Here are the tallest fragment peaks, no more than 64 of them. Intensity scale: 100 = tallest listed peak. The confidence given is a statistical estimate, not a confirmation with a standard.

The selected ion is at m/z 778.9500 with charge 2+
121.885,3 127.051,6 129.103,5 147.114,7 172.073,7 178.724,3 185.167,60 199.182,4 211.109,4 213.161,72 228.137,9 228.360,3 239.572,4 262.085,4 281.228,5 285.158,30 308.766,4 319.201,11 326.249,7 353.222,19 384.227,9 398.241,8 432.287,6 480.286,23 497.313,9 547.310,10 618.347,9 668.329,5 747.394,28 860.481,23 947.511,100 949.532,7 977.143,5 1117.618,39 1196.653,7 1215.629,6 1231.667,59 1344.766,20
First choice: VLLNGLSLEADITAK (0.90)
Modified residues: none
Elemental formula: C69H121N17O23
Calculated monoisotopic mass: 1555.8821 Da
Precursor error: +2.1 ppm
Source protein: Protein-lysine N-methyltransferase EEF2KMT (EEF2KMT, Q96G04)
Position in protein: 201-215
Organism: Homo sapiens
What each peak is:
* 147.114 = y1
* 319.201 = y3
* 432.287 = y4
* 547.310 = y5
* 618.347 = y6
* 747.394 = y7
* 860.481 = y8
* 947.511 = y9
* 1117.618 = y11
* 1231.667 = y12
* 213.161 = b2
* 326.249 = b3
* 497.313 = b5
* 129.103 = y1-H2O
* 480.286 = b5-NH3
* 185.167 = a2
* 172.073 = int(NG)
* 228.137 = int(LN)
* 285.158 = int(LNG)
* 398.241 = int(LLNG)

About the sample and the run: Organism(s): Homo sapiens. Fragmentation mode: HCD.